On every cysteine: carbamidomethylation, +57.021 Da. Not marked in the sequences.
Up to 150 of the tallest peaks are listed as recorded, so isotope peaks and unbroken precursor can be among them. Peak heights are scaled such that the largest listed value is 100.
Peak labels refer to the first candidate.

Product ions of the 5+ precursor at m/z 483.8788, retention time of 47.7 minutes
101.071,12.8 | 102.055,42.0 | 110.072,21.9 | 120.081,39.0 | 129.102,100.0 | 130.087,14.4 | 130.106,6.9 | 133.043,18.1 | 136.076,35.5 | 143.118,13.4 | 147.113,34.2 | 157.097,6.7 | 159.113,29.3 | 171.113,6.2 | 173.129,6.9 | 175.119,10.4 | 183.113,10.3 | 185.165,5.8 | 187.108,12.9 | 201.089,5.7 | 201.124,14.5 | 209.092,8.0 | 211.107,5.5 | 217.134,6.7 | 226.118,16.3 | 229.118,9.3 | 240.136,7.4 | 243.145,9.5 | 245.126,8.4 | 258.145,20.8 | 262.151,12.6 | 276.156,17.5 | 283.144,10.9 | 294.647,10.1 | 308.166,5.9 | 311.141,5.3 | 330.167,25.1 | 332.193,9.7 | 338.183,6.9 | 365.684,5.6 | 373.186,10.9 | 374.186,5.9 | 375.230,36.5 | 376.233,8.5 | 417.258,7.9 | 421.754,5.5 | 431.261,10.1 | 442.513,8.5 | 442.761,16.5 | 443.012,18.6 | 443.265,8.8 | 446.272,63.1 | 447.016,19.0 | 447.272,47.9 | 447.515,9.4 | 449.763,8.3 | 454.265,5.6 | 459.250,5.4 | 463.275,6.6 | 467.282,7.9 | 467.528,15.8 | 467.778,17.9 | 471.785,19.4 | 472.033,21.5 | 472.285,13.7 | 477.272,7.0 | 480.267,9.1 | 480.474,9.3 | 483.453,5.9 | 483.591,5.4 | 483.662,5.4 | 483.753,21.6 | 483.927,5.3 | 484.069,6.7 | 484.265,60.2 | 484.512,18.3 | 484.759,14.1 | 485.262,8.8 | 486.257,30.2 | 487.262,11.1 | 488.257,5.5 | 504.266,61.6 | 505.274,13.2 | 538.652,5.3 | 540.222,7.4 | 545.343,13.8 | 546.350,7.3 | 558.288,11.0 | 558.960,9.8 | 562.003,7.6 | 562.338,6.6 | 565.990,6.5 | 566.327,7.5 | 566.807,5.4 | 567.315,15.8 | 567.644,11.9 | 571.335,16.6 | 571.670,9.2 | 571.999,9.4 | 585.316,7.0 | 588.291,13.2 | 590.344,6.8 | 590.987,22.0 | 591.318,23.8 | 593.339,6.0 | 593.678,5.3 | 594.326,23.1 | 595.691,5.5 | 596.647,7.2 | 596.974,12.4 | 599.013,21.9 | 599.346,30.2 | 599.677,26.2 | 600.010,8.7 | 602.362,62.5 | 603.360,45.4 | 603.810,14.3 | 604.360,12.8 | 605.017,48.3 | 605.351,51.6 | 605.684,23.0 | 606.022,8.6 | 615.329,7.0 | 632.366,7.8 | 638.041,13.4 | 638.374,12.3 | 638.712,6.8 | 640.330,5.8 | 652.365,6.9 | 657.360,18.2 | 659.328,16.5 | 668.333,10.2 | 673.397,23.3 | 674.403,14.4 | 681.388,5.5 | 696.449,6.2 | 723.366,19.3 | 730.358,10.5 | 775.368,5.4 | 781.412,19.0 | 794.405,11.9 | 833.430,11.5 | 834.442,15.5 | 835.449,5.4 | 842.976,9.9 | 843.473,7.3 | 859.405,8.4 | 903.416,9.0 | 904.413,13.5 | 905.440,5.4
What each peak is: 147.113 is y1 +K | 276.156 is y2 +E | 375.230 is y3 +V | 504.266 is y4 +E | 696.449 is b7 | 417.258 is b8^2 +H | 571.335 is b16^3 | 605.017 is b17^3 +T | 638.041 is b18^3 +V | 129.102 is y1-H2O | 130.087 is y1-NH3 | 258.145 is y2-H2O | 486.257 is y4-H2O | 566.327 is b6-NH3 | 480.474 is precursor-NH3^5 | 330.167 is internal-EVT | 454.265 is internal-PKEV | 652.365 is internal-PPKEVT | 102.055 is imm. E | 110.072 is imm. H | 130.106 is y1-H2O isotope | 376.233 is y3 isotope | 487.262 is y4-H2O isotope | 505.274 is y4 isotope | 571.670 is b16^3 isotope | 605.351 is b17^3 isotope | 605.684 is b17^3 2nd isotope | 606.022 is b17^3 3rd isotope | 638.374 is b18^3 isotope | 638.712 is b18^3 2nd isotope
Leading candidate: KGLVANLHAEKPPKEVTVEVEK [strong]
Modifications: none; Chemical formula: C108H183N29O33; Calculated monoisotopic mass: 2414.3533 Da; Error: +1.8 ppm; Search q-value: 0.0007; Measured neutral mass: 2414.358 Da; Stretches of unproven order: K1-L7, A9-V16

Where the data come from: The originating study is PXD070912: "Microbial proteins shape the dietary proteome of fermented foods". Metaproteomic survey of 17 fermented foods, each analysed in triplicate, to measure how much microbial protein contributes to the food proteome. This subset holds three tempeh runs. Recorded for this sample: material: tempeh; extract: SDS lysate, S-Trap tryptic peptides. The digest was prepared with trypsin. Recorded with HCD fragmentation (instrument: Orbitrap Exploris 480).